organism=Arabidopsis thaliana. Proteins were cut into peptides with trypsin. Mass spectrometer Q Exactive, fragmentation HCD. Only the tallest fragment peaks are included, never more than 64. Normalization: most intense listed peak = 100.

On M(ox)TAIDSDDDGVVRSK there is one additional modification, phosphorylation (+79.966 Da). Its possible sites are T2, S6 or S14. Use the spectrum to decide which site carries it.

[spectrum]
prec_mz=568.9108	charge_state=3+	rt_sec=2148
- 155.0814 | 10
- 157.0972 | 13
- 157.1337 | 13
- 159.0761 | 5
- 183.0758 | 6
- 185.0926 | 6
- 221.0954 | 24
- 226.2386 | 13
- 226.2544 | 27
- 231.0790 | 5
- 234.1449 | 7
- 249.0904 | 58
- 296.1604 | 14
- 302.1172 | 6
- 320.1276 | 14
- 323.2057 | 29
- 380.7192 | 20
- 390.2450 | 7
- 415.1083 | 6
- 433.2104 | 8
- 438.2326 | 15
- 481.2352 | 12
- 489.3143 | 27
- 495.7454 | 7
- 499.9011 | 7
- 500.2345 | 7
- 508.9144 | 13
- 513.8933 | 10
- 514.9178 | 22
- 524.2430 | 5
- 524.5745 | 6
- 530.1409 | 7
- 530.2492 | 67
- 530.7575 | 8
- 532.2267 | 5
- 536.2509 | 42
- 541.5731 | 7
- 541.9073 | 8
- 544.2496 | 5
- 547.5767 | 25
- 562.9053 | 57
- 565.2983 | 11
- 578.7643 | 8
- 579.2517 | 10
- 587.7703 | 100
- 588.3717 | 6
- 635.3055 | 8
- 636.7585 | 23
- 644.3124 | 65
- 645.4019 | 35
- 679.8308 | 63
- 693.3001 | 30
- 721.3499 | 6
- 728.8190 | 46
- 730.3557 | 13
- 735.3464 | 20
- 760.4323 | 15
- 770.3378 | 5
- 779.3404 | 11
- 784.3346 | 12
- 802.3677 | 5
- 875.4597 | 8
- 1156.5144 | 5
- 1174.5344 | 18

Position of the modification: S6. Written out: M(ox)TAIDS(ph)DDDGVVRSK. A fit to b2 at 249.0904, y12(2+) at 693.3001 and y13(2+) at 728.8190 is obtained with S6 and not with T2. Fits S6, not S14: y6(2+) at 323.2057, y4 at 489.3143 and y6 at 645.4019.

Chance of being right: 0.99
Annotation:
234.14,y2
390.25,y3
489.31,y4
645.40,y6
323.21,y6(2+)
760.43,y7
380.72,y7(2+)
875.46,y8
438.23,y8(2+)
495.75,y9(2+)
636.76,y11(2+)
693.30,y12(2+)
728.82,y13(2+)
779.34,y14(2+)
249.09,b2
320.13,b3
433.21,b4
1174.53,y11-98
587.77,y11-98(2+)
644.31,y12-98(2+)
679.83,y13-98(2+)
730.36,y14-98(2+)
770.34,y14-18(2+)
185.09,b2-64
231.08,b2-18
302.12,b3-18
221.10,a2
536.25,prec-98(3+)
547.58,prec-64(3+)
562.91,prec-18(3+)
157.10,internal GV